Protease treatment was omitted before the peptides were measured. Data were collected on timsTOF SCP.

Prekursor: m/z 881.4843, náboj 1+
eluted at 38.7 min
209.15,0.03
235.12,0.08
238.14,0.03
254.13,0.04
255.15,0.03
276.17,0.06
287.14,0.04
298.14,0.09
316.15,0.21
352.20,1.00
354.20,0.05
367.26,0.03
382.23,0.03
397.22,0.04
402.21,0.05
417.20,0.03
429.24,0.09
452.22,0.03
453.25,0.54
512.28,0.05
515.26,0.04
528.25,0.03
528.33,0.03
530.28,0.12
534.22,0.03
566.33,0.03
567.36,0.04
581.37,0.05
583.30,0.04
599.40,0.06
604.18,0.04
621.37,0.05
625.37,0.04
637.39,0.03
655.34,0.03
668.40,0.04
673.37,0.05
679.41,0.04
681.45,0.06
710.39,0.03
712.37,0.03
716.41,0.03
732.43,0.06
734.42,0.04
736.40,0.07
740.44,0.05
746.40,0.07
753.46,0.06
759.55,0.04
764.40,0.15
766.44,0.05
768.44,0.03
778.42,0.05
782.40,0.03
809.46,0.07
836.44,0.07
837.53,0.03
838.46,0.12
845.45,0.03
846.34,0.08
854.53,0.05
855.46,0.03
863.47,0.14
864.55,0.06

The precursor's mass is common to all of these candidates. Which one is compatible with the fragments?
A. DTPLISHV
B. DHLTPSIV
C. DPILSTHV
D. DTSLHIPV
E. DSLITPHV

Which one? E, DSLITPHV. Matched b and y ion counts: 3 for A, 2 for B, 3 for C, 3 for D and 10 for E.

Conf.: very strong
Assigned peaks: y2 at 255.15; y3 at 352.20; y4 at 453.25; y5 at 566.33; y6 at 679.41; y7 at 766.44; b3 at 316.15; b4 at 429.24; b5 at 530.28; b7 at 764.40; b5-H2O at 512.28; b7-H2O at 746.40; a7 at 736.40; precursor-H2O at 863.47; internal PH at 235.12